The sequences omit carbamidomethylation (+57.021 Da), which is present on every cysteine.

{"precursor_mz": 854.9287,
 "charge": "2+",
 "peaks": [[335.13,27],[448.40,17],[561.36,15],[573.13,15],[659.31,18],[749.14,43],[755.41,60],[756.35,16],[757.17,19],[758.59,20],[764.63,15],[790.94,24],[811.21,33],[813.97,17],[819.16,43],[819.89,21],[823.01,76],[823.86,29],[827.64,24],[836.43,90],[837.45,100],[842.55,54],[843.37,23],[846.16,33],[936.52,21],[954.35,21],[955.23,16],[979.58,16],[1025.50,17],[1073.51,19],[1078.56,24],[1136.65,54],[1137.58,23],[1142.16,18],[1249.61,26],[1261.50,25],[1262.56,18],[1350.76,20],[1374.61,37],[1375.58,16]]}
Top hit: VSGDTIM[Oxidation]M[Oxidation]SPPLISTK, 99%
Mods: oxidation on M7 and oxidation on M8
Precursor mass error: +0.3 ppm
Bonds covered: 8 of 15
Protein match: Uncharacterized protein (KP509_33G063300, A0A8T2QRW4)
Position in protein: 126-141
Neutral mass: 1707.843 Da
Order not fixed by the main ion series: V1-D4, S14-K16
Labelled peaks: 335.13 -> y3; 448.40 -> y4; 561.36 -> y5; 755.41 -> y7; 842.55 -> y8; 1136.65 -> y10; 1249.61 -> y11; 1350.76 -> y12; 573.13 -> b6; 954.35 -> b9; 1261.50 -> b12; 1374.61 -> b13; 846.16 -> precursor-H2O^2; 756.35 -> y7 iso1; 843.37 -> y8 iso1; 955.23 -> b9 iso1; 1137.58 -> y10 iso1; 1262.56 -> b12 iso1; 1375.58 -> b13 iso1

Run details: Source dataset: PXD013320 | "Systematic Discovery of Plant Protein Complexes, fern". This one is from Ceratopteris richardii. The sample: run type: fraction series; material: frond extract; extract: native extract, size exclusion chromatography. Proteolytic enzyme: trypsin. Which instrument? Orbitrap Fusion. The fragment scans are low resolution (about ±0.5 m/z).